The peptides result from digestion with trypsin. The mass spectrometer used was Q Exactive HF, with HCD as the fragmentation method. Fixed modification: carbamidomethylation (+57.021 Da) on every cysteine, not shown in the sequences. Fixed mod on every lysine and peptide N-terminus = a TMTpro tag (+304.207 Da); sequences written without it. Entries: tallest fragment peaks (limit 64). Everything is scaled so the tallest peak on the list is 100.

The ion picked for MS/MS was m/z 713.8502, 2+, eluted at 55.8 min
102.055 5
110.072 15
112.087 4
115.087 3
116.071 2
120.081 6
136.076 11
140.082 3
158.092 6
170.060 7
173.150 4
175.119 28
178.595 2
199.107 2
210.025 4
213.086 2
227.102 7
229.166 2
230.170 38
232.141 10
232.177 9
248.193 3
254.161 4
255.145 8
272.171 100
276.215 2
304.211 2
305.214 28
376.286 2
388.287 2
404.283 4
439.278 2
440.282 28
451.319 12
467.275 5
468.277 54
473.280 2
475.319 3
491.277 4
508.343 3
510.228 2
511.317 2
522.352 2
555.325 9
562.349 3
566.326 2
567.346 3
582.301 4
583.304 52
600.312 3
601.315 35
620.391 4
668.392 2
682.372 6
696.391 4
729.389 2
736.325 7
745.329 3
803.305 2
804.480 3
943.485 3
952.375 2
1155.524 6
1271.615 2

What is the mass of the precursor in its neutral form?
1425.686 Da, calculated as (m/z − 1.00728) × 2.

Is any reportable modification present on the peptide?
No, there is none to report.

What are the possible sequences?
#1 YVDGWDDPR (confidence 98%)

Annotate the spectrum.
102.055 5 ?
110.072 15 ?
112.087 4 Imm-R-NH3
115.087 3 ?
116.071 2 ?
120.081 6 ?
136.076 11 Imm-Y
140.082 3 ?
158.092 6 y1-NH3
170.060 7 ?
173.150 4 ?
175.119 28 y1
178.595 2 ?
199.107 2 ?
210.025 4 ?
213.086 2 int(DP)
227.102 7 ?
229.166 2 ?
230.170 38 ?
232.141 10 ?
232.177 9 ?
248.193 3 ?
254.161 4 y2-H2O
255.145 8 y2-NH3
272.171 100 y2
276.215 2 ?
304.211 2 ?
305.214 28 intact tag
376.286 2 ?
388.287 2 ?
404.283 4 ?
439.278 2 ?
440.282 28 a1
451.319 12 ?
467.275 5 ?
468.277 54 b1
473.280 2 ?
475.319 3 ?
491.277 4 ?
508.343 3 ?
510.228 2 ?
511.317 2 ?
522.352 2 ?
555.325 9 ?
562.349 3 ?
566.326 2 ?
567.346 3 b2
582.301 4 ?
583.304 52 ?
600.312 3 ?
601.315 35 ?
620.391 4 ?
668.392 2 ?
682.372 6 b3
696.391 4 ?
729.389 2 ?
736.325 7 ?
745.329 3 y6
803.305 2 ?
804.480 3 ?
943.485 3 ?
952.375 2 ?
1155.524 6 b7
1271.615 2 ?

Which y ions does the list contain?
y1, y2 and y6.